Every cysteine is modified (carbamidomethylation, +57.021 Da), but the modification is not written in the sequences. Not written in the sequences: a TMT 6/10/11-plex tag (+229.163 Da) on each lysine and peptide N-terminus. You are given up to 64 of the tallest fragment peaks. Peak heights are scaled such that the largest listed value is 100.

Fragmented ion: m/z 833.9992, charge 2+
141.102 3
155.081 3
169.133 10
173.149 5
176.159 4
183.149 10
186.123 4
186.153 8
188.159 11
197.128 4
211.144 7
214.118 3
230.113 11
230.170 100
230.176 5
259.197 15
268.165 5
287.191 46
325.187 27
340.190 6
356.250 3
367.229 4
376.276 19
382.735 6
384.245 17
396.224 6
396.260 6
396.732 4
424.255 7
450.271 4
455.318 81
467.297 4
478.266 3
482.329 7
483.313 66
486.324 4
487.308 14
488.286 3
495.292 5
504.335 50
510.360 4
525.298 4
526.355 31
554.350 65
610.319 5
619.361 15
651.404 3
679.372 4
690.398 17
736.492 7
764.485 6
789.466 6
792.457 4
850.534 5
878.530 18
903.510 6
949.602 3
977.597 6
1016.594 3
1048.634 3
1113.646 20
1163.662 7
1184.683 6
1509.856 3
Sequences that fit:
1) GPVAPLNVADQK [secure]
Formula: C69[13C]8H129N17[15N]2O21; Monoisotopic mass: 1665.9820 Da; Mass error: +1.1 ppm; Bonds covered: 11 of 11; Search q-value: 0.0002; Precursor neutral mass: 1665.984 Da
Peak annotations:
  230.170 whole tag
  455.318 a3
  483.313 b3
  554.350 b4
  504.335 y2
  287.191 b1
  526.355 a4
  325.187 internal-PLN
  1113.646 y8
  376.276 y1
  878.530 b7
  690.398 y4
  384.245 b2
  259.197 a1
  619.361 y3
  487.308 y2-NH3
  169.133 internal-PV-CO
  183.149 internal-PL-CO
  424.255 internal-PLNV
  1163.662 b10
  211.144 internal-PL
  736.492 a6
  903.510 y6
  789.466 y5
  764.485 b6
  396.224 internal-APLN
  1184.683 y9
  977.597 b8
  610.319 internal-PLNVAD
  495.292 internal-PLNVA
  268.165 internal-PVA
  850.534 a7
  486.324 y2-H2O
  197.128 internal-PV
  186.123 internal-NV-CO
  214.118 internal-NV
  651.404 b5
  356.250 a2
  949.602 a8
  1016.594 y7
  1048.634 b9

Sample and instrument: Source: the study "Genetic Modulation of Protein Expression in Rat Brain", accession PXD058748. The sample material stems from Rattus norvegicus. Conditions of this sample: material: whole brain. The proteins underwent trypsin digestion. The spectra come from Orbitrap Fusion, and fragmentation was by HCD.